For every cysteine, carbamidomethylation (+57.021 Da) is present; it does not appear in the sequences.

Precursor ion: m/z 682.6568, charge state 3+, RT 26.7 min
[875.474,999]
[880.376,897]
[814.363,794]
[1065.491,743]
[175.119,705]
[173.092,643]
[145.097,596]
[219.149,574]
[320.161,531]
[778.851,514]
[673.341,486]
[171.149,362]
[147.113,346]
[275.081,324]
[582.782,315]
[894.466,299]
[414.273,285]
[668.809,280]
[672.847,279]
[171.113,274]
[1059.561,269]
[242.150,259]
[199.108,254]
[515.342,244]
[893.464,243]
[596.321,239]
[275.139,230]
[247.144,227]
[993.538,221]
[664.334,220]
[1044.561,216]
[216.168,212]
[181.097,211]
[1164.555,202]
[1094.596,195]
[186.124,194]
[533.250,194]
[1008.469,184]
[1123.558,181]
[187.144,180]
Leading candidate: TAFVAGYGDVGKGCCQSLR
Confidence in the match: near certain
Other contenders: nothing close
Calculated monoisotopic mass: 2044.9459 Da; Precursor error: +1.3 ppm; Cleavages seen: 10 of 18; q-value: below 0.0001; Protein's organism: Echinococcus multilocularis; Measured neutral mass: 2044.949 Da
Fragment assignments:
145.10	a2
171.11	int(VA)
173.09	b2
175.12	y1
186.12	int(GK)
219.15	int(FV-CO)
247.14	int(FV)
320.16	b3
533.25	y9^2
582.78	y10^2
668.81	y12^2
778.85	y14^2
814.36	y15^2
880.38	y7
1008.47	y8
1065.49	y9
1164.56	y10

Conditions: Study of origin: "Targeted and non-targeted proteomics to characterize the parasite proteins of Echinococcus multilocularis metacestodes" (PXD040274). Sample species: Echinococcus multilocularis. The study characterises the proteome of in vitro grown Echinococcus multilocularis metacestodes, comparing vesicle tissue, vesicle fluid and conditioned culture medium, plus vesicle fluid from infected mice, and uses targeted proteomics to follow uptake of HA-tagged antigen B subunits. Recorded for this sample: material: metacestode vesicle tissue; method: nanoLC C18, Q Exactive, data-dependent label-free. Enzyme used for proteolysis: trypsin. Precursor fragmentation: HCD.